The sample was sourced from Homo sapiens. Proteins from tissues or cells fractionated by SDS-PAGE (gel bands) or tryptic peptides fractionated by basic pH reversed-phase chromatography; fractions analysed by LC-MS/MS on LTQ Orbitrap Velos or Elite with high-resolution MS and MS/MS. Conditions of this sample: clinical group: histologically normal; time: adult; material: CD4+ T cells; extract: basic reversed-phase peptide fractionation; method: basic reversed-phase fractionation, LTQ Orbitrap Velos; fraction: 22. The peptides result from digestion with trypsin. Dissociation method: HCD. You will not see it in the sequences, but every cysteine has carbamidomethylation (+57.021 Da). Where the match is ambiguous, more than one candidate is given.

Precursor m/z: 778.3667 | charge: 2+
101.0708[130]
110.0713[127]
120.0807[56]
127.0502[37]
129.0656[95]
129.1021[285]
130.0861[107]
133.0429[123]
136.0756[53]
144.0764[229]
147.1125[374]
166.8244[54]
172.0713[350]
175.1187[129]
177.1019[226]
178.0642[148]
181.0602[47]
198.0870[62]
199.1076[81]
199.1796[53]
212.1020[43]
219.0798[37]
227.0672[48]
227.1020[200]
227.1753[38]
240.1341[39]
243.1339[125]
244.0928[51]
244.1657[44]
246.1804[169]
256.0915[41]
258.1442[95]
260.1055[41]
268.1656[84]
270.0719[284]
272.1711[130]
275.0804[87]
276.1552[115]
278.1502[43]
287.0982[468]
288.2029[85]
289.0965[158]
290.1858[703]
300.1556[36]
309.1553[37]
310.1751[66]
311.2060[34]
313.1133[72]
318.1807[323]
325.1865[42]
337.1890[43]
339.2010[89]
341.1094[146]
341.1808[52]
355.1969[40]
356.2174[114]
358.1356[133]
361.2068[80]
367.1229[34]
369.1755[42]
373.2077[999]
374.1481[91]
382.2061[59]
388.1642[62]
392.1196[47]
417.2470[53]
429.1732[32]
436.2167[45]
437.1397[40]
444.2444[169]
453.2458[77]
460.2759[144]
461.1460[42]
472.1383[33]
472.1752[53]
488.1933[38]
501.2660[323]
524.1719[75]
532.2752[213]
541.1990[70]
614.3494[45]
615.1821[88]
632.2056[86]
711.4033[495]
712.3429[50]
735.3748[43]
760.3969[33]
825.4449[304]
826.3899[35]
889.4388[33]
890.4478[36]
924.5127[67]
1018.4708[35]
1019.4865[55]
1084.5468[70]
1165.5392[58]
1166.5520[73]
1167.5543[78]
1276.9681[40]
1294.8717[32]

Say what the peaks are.
147.1125 [y1], 276.1552 [y2], 373.2077 [y3], 444.2444 [y4], 501.2660 [y5], 614.3494 [y6], 711.4033 [y7], 825.4449 [y8], 924.5127 [y9], 1084.5468 [y10], 172.0713 [b1], 287.0982 [b2], 358.1356 [b3], 472.1752 [b4], 632.2056 [b5], 129.1021 [y1-H2O], 130.0861 [y1-NH3], 258.1442 [y2-H2O], 355.1969 [y3-H2O], 270.0719 [b2-NH3], 341.1094 [b3-NH3], 615.1821 [b5-NH3], 144.0764 [a1], 129.0656 [internal-GA], 199.1076 [internal-PE-CO], 212.1020 [internal-NP], 227.1020 [internal-PE], 260.1055 [internal-CV], 268.1656 [internal-PLG], 275.0804 [internal-NC], 325.1865 [internal-NPL], 339.2010 [internal-PLGA], 374.1481 [internal-NCV], 382.2061 [internal-NPLG], 461.1460 [internal-DANC], 488.1933 [internal-NCVN], 101.0708 [Imm-Q], 133.0429 [Imm-C(cam)]

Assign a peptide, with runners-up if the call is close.
#1 [Carbamyl]-QDANCVNPLGAPEK | 99%

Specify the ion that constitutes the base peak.
m/z 373.2077: y3, the last 3 residues (PEK), charge 1+.

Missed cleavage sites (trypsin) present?
Zero missed sites.

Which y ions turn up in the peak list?
y1, y2, y3, y4, y5, y6, y7, y8, y9 and y10.

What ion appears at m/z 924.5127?
The m/z 924.5127 peak is y9, meaning the last 9 residues (VNPLGAPEK), charge 1+.